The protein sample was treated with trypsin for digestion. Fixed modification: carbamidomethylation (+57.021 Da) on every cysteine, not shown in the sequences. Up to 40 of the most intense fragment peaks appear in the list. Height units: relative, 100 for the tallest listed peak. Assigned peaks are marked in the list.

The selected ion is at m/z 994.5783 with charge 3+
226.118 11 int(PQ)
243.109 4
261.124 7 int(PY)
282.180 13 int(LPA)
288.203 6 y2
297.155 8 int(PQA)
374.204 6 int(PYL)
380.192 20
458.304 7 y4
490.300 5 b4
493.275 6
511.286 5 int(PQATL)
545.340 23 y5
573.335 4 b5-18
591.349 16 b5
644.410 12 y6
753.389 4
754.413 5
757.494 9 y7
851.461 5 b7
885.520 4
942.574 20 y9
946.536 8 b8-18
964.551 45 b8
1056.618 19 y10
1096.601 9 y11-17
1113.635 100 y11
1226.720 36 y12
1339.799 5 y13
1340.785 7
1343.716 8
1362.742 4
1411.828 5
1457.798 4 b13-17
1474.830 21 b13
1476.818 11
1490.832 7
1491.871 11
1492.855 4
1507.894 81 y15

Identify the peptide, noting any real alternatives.
1. KTLFTPYLPQATLPALLGNGQLVSGILR (confidence 0.99)

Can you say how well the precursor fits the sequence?
Calc. m/z 994.5777, error +0.6 ppm.

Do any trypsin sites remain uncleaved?
1; cleavage was missed after K1.